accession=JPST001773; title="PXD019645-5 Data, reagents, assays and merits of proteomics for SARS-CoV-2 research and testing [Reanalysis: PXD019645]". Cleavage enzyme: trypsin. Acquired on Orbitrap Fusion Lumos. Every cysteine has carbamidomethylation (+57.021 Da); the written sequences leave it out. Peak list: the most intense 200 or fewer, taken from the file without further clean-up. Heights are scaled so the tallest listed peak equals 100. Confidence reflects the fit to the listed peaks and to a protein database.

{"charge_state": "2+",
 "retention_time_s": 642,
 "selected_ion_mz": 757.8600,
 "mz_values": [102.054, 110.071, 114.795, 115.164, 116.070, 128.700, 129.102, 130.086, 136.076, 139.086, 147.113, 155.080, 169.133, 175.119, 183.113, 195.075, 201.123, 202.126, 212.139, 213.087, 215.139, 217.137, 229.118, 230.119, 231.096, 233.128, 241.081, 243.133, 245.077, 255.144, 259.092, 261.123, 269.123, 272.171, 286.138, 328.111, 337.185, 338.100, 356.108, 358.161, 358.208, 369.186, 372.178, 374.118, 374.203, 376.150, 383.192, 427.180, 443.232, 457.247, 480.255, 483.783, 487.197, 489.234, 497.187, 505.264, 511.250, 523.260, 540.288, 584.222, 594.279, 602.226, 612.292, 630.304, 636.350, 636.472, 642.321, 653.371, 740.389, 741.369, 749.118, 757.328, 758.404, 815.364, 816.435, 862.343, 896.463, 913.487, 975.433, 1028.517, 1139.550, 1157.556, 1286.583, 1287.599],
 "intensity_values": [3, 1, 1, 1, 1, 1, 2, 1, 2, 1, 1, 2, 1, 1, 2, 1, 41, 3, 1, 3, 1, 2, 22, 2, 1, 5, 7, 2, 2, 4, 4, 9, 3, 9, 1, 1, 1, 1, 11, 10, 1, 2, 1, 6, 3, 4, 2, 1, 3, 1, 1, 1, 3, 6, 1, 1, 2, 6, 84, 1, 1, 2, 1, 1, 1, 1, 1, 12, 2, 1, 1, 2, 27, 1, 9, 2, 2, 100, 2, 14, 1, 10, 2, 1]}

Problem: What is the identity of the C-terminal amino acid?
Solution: Arginine [R].

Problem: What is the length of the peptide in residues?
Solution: 13 residues in total.

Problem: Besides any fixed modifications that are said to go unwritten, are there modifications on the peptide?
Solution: Negative.

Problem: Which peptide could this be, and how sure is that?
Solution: DLEEDPYLPGNPR
Certainty: near certain
Lower-ranked matches: none close

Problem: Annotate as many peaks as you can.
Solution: 175.12 (y1+ +R), 272.17 (y2+ +P), 443.23 (y4+ +GN), 540.29 (y5+ +P), 653.37 (y6+ +L), 816.44 (y7+ +Y), 913.49 (y8+ +P), 457.25 (y8++), 1028.52 (y9+ +D), 1157.56 (y10+ +E), 229.12 (b2+ +DL), 358.16 (b3+ +E), 487.20 (b4+ +E), 602.23 (b5+ +D), 862.34 (b7+ +PY), 975.43 (b8+ +L), 255.14 (y2-NH3+), 369.19 (y3-NH3+), 523.26 (y5-NH3+), 636.35 (y6-NH3+), 896.46 (y8-NH3+), 1139.55 (y10-H2O+), 584.22 (b5-H2O+), 201.12 (a2+), 155.08 (int(PG)), 213.09 (int(DP)), 215.14 (int(LE-CO)), 231.10 (int(EE-CO)), 233.13 (int(PY-CO)), 241.08 (int(EE-H2O)), 243.13 (int(LE)), 245.08 (int(ED)), 259.09 (int(EE)), 261.12 (int(PY)), 269.12 (int(PGN)), 356.11 (int(EED-H2O)), 372.18 (int(LEE)), 374.12 (int(EED)), 374.20 (int(PYL)), 376.15 (int(DPY)), 489.23 (int(DPYL)), 642.32 (int(PYLPGN)), 102.05 (Imm-E), 136.08 (Imm-Y), 202.13 (a2+ 13C), 230.12 (b2+ 13C)

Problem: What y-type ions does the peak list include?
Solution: y1, y2, y4, y5, y6, y7, y8, y9 and y10.